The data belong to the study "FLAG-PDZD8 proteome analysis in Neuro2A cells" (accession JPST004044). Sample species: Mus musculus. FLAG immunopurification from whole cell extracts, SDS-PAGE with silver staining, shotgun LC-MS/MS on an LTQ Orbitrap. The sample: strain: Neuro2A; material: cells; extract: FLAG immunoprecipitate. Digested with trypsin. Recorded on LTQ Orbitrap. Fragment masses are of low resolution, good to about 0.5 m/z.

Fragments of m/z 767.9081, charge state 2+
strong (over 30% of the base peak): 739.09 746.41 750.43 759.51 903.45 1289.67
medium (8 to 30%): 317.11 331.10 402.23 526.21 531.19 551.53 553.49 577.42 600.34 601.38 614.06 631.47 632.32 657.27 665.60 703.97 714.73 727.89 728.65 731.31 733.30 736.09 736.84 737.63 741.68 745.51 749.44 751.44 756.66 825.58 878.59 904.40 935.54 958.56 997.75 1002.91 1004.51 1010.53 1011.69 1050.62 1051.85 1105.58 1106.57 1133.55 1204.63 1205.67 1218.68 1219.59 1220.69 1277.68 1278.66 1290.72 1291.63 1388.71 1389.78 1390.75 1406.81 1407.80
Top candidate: KEGGLDD(+57.02)SVFIAVK (45%); alternatively KEGGLD(+57.02)DSVFIAVK (25%)
Positional isomers that this scan does not fully resolve.
Marked peaks for the leading candidate:
y_3: 317.11
y_5: 577.42
y_8: 935.54
y_9: 1050.62
y_11: 1220.69
y_12: 1277.68
y_13: 1406.81
y_13 2+: 703.97
b_6: 600.34
b_9: 958.56
b_10: 1105.58
b_10 2+: 553.49
b_11: 1218.68
b_12: 1289.67
b_13: 1388.71
y_7-H2O: 745.51
b_10 isotope: 1106.57
b_11 isotope: 1219.59
y_12 isotope: 1278.66
b_12 isotope: 1290.72
y_13 isotope: 1407.80